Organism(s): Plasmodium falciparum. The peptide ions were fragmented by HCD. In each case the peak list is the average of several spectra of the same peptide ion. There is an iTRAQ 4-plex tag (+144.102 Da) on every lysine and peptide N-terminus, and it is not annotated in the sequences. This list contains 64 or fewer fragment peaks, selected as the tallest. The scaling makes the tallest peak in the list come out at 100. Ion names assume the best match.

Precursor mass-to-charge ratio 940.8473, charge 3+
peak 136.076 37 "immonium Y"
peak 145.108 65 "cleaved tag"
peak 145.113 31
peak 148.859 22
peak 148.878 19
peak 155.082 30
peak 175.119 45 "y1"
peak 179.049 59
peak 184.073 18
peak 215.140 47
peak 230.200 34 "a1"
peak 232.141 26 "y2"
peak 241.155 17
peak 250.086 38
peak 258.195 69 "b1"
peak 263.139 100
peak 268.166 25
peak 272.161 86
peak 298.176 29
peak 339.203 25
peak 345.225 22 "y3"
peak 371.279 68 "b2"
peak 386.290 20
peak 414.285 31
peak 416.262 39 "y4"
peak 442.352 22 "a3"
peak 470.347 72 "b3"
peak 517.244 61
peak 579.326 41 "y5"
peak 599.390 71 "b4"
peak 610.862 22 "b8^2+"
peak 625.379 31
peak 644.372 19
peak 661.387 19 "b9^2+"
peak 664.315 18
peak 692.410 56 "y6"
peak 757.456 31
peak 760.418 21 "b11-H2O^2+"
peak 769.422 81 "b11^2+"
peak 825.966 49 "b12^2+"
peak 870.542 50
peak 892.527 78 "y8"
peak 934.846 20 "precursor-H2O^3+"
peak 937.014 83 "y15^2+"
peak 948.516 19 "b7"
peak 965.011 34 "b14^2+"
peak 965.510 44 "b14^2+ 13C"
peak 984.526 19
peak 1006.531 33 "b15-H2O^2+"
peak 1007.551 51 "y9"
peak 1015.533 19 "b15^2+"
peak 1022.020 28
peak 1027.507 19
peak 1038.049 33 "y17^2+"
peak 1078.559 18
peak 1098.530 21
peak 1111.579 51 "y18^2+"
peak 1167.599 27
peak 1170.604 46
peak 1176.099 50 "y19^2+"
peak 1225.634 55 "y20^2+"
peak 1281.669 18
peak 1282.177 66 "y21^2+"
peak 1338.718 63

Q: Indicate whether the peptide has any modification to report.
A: The answer is no.

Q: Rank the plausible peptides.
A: ILVEFSDKTSELYDTVLYAIGR
Est. probability: 99%